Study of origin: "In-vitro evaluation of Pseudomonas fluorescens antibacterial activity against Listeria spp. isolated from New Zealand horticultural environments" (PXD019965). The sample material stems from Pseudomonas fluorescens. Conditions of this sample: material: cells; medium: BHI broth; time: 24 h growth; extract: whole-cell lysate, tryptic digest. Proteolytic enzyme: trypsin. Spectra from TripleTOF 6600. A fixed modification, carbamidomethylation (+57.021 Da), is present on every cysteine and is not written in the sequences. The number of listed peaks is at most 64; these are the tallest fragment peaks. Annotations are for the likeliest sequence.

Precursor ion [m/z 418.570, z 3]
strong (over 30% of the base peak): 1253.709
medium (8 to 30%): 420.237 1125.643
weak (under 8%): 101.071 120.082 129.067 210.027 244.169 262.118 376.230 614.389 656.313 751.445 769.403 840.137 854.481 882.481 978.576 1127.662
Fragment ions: 244.17 [y2 +PK], 614.39 [y6], 751.45 [y7 +H], 376.23 [y7++], 978.58 [y9 +NL], 1125.64 [y10 +F], 129.07 [b2 +GA], 101.07 [a2], 1253.71 [prec], 120.08 [imm F]
Rank 1: GAFNLHGSLLPK
Match confidence: 90%
Competing matches: nothing close
Modifications: none; Chemical formula: C58H92N16O15; Calculated monoisotopic mass: 1252.6928 Da; Bonds covered: 5 of 11; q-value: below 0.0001; Organism: Pseudomonas fluorescens; Observed mass: 1252.688 Da